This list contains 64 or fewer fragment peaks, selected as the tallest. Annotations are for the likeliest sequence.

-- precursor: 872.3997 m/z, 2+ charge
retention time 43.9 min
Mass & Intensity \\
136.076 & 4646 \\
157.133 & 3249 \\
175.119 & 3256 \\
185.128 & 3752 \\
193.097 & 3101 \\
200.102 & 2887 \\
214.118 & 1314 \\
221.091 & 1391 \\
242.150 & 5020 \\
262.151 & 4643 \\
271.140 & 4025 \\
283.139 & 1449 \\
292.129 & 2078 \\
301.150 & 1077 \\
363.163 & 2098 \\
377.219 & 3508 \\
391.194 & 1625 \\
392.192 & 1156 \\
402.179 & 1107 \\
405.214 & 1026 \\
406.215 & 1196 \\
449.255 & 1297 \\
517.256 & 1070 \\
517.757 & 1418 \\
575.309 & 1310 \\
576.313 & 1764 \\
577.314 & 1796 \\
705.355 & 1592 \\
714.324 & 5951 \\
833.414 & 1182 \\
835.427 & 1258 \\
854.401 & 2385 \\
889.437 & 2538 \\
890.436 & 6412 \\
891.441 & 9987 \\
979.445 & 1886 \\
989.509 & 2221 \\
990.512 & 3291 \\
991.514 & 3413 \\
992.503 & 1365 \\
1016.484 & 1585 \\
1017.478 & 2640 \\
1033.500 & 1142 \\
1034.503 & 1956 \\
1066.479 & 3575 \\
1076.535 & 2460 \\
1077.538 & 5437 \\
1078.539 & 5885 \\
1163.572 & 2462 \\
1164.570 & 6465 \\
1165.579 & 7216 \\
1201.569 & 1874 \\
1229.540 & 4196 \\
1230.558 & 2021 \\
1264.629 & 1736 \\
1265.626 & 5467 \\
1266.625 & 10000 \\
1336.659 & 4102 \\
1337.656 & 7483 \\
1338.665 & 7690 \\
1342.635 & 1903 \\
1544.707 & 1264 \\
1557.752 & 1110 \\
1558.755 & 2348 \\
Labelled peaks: y9 = 979.45 | y10 +S = 1066.48 | y11 +Y = 1229.54 | y12 +L = 1342.64 | y14 +AM = 1544.71 | b2 +AQ = 200.10 | b3 +A = 271.14 | b4 +M = 402.18 | Y immonium = 136.08
Candidate: AQAMLYSGLNSNSEMK, fairly high
Chemical formula: C72H118N20O26S2; Calculated mass: 1742.7968 Da; Precursor mass error: -6.8 ppm; Intensity explained: 13%; Bonds covered: 6 of 15; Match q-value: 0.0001; Precursor neutral mass: 1742.785 Da

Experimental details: Source species: Maribacter sp. MAR_2009_72. Conditions of this sample: strain: MAR_2009_72 (DSM 29384); material: cells; medium: HaHa_100V with 0.3 g/L casamino acids; treatment: galactose; dose: 2 g/L; time: harvest at OD600 0.25. Digestion protease: trypsin. Note that the data were acquired on Q Exactive HF with HCD fragmentation.